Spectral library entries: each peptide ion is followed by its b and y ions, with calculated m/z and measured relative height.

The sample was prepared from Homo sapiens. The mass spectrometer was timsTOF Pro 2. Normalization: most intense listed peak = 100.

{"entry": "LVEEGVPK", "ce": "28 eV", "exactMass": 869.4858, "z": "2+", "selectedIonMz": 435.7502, "mz": [213.160,244.166,400.255,528.266,529.298,658.341,724.388,757.409], "intensity": [39,50,52,44,74,70,55,100], "ion": ["b2","y2","y4","b5","y5","y6","b7","y7"]}

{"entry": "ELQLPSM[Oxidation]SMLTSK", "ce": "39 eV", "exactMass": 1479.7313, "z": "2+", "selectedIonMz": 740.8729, "mz": [371.193,484.277,581.329,666.349,813.384,900.417,997.469,1110.553,1238.612,1247.601], "intensity": [96,91,78,50,65,48,100,84,56,30], "ion": ["b3","b4","b5","y6","y7","y8","y9","y10","y11","b11"]}

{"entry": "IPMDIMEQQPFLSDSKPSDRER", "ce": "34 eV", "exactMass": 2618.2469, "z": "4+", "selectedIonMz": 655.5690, "mz": [457.212,570.296,575.290,588.784,645.326,701.336,718.860,759.374,767.386,830.379,831.416,895.445,958.437,959.966,974.501,1086.496,1089.528], "intensity": [30,12,37,23,56,37,30,24,100,20,28,40,33,32,35,38,26], "ion": ["b4","b5","y4","y10^2","y11^2","b6","y12^2","y6","y13^2","b7","y14^2","y15^2","b8","y16^2","y8","b9","y9"]}

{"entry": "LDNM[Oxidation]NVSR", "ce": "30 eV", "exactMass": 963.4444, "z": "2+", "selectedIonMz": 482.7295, "mz": [361.219,475.262,622.298,736.341,851.368], "intensity": [82,67,57,100,28], "ion": ["y3","y4","y5","y6","y7"]}